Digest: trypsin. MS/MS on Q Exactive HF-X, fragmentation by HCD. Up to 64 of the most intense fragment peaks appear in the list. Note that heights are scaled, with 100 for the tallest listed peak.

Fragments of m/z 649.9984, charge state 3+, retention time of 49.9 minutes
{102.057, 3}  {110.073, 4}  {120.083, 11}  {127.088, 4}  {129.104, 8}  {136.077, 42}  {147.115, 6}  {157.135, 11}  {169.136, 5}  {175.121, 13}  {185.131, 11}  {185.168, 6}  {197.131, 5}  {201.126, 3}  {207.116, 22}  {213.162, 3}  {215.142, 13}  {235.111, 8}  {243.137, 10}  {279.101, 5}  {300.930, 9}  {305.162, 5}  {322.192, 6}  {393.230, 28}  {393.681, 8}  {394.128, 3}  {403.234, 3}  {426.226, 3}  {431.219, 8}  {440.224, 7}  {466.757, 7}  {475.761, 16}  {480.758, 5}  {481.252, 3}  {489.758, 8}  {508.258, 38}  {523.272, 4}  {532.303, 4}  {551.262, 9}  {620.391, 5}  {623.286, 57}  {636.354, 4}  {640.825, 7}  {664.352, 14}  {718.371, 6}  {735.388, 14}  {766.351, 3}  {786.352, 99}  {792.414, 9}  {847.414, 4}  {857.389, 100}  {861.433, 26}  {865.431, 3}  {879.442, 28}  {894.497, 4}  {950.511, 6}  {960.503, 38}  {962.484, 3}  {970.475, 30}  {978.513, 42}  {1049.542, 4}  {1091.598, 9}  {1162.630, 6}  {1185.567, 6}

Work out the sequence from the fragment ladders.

The precursor sits at m/z 649.9984 with charge 3+, so the neutral mass is 1946.973 Da.

Beginning at water plus a proton (19.018), read the y ions from the C-terminus:
y1 175.121: +156.103 = R
y2 322.192: +147.071 = F
y3 393.230: +71.038 = A
y4 508.258: +115.028 = D
y5 623.286: +115.028 = D
y6 786.352: +163.066 = Y
y7 857.389: +71.037 = A
y8 970.475: +113.086 = L/I
From the last y ion to the intact peptide (MH+): 977.51 = residues left unassigned

Series: b; read from: N-terminus; start: a proton (1.007):
b2 243.137: +242.130 = perhaps E + L/I, or K + N (order unknown)
b ion 551.262: +308.125 = residues left unassigned
b ion 664.352: +113.090 = L/I
b ion 735.388: +71.036 = A
b ion 792.414: +57.026 = G
b ion 879.442: +87.028 = S
b ion 978.513: +99.071 = V
b ion 1091.598: +113.085 = L/I
b ion 1162.630: +71.032 = A

Result: [242.130 Da][308.125 Da]LAGSVLAYDDAFR, incomplete where a mass is shown. Mass does not tell L from I, so L stands for either.

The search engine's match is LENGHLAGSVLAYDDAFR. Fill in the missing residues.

- LE: calculated 242.127, observed 242.130
- NGH: calculated 308.123, observed 308.125
Its calculated mass is 1946.949 Da, and the precursor gives 1946.973.

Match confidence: 99%
Fragment matches:
- y7, 857.39
- y6, 786.35
- y5, 623.29
- b10, 978.51
- imm. Y, 136.08
- y4, 508.26
- b10-H2O, 960.50
- y8, 970.48
- b9, 879.44
- y3, 393.23
- b9-H2O, 861.43
- internal-AY-CO, 207.12
- b7, 735.39
- b6, 664.35
- y1, 175.12
- a2, 215.14
- internal-LA, 185.13
- imm. F, 120.08
- internal-LA-CO, 157.14
- b2, 243.14
- b11, 1091.60
- b8, 792.41
- b5, 551.26
- y6²⁺, 393.68
- b10²⁺, 489.76
- b9-H2O²⁺, 431.22
- internal-AY, 235.11
- b9²⁺, 440.22
- b12, 1162.63
- y2, 322.19
- internal-VL-CO, 185.17
- b10-H2O²⁺, 480.76
- y2-NH3, 305.16
- internal-YD, 279.10
- imm. H, 110.07
- a5, 523.27
- a6, 636.35
- internal-VL, 213.16
- imm. E, 102.06
- internal-YDD, 394.13